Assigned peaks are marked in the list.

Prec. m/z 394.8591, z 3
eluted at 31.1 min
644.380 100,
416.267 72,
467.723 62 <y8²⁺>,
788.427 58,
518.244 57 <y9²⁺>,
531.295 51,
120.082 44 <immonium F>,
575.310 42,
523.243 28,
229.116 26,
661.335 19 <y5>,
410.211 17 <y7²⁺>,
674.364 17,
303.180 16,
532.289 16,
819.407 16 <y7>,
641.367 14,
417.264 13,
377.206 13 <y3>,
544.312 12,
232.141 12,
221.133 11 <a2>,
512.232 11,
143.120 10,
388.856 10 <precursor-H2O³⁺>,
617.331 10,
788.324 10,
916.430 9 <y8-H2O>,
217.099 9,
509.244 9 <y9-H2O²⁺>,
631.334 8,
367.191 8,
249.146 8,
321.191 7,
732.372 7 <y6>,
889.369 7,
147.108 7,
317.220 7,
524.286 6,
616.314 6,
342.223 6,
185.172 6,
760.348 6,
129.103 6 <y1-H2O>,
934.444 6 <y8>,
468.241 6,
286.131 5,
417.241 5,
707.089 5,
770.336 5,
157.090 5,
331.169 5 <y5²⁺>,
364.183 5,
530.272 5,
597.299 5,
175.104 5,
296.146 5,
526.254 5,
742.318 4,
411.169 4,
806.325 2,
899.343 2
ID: FTDSAHFTEK
How sure: 99%
Also possible: none close
Mods: none; Chemical formula: C53H75N13O18; Monoisotopic mass: 1181.5353 Da; Precursor mass error: +17.0 ppm; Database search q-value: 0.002; Precursor neutral mass: 1181.555 Da; Stretches of unproven order: H6-F7, T8-K10

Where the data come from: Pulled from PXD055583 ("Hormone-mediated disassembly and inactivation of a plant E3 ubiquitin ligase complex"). The sample was prepared from Arabidopsis thaliana. The proteins underwent trypsin digestion. The mass spectrometer used for acquisition was TripleTOF 5600.